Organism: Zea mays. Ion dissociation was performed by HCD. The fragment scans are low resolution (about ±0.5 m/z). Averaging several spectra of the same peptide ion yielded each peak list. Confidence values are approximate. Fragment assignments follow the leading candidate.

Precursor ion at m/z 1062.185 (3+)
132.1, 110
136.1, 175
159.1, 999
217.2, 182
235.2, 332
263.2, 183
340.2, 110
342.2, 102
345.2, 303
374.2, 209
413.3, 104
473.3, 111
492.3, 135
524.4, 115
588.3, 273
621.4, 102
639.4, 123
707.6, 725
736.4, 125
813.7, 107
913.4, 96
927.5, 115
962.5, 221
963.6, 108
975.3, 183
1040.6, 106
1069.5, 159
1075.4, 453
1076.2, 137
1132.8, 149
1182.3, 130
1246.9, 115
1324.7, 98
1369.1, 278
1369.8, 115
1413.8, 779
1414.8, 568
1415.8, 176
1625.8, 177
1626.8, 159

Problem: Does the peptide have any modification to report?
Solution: No modification to report.

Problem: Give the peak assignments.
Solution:
345.2  y3
492.3  y4
621.4  y5
736.4  y6
962.5  y8
1413.8  y12
707.6  y12^2
1625.8  y14
813.7  y14^2
1075.4  y19^2
1132.8  y20^2
1182.3  y21^2
1246.9  y22^2
1369.1  y24^2
263.2  b2
132.1  b2^2
235.2  a2
136.1  Y immonium
159.1  W immonium
963.6  y8 M+1
1414.8  y12 M+1
1626.8  y14 M+1

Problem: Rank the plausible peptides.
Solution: YVWPFEVDPLELAPDPPKEPEDEFPTK (confidence 0.99)

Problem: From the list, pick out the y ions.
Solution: y3, y4, y5, y6, y8, y12, y14, y19, y20, y21, y22 and y24.

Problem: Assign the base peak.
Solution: The identity of the m/z 159.1 peak is W immonium: the immonium ion of tryptophan.